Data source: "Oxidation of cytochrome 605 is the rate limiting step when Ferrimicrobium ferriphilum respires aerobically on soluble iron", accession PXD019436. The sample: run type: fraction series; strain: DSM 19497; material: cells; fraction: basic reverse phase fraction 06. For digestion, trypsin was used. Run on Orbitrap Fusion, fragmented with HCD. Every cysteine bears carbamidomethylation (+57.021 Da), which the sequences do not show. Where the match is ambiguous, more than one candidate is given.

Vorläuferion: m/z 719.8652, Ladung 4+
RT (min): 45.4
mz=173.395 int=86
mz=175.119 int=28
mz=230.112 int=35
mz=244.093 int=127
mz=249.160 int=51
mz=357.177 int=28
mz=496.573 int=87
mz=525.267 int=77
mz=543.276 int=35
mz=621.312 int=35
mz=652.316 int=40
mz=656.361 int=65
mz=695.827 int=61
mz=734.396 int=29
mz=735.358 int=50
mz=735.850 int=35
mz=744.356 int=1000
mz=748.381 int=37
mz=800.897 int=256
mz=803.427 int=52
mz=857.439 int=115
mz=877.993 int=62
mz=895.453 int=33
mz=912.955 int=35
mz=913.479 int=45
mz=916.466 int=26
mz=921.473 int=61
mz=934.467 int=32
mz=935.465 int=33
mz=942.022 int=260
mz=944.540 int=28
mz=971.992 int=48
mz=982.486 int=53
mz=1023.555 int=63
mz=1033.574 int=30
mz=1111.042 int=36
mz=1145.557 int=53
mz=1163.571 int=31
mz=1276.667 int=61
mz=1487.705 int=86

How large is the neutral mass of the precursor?
M = (m/z − 1.00728) × 4 = 2875.432 Da.

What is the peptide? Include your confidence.
1. DQLSVIFMTQLIPSSAYSFGHEIHR (99%)

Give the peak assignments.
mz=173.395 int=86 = n/a
mz=175.119 int=28 = y1
mz=230.112 int=35 = internal TQ
mz=244.093 int=127 = b2
mz=249.160 int=51 = n/a
mz=357.177 int=28 = b3
mz=496.573 int=87 = y13+++
mz=525.267 int=77 = b5-H2O
mz=543.276 int=35 = b5
mz=621.312 int=35 = n/a
mz=652.316 int=40 = y11++
mz=656.361 int=65 = b6
mz=695.827 int=61 = y12++
mz=734.396 int=29 = n/a
mz=735.358 int=50 = n/a
mz=735.850 int=35 = n/a
mz=744.356 int=1000 = y13++
mz=748.381 int=37 = y6
mz=800.897 int=256 = y14++
mz=803.427 int=52 = b7
mz=857.439 int=115 = y15++
mz=877.993 int=62 = n/a
mz=895.453 int=33 = y7
mz=912.955 int=35 = y16-NH3++
mz=913.479 int=45 = n/a
mz=916.466 int=26 = b8-H2O
mz=921.473 int=61 = y16++
mz=934.467 int=32 = b8
mz=935.465 int=33 = b8 isotope
mz=942.022 int=260 = n/a
mz=944.540 int=28 = n/a
mz=971.992 int=48 = y17++
mz=982.486 int=53 = y8
mz=1023.555 int=63 = n/a
mz=1033.574 int=30 = n/a
mz=1111.042 int=36 = y19++
mz=1145.557 int=53 = y9
mz=1163.571 int=31 = b10
mz=1276.667 int=61 = b11
mz=1487.705 int=86 = y13

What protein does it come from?
Esterase EstB (estB, A0A0D8FW47), residues 375 to 399.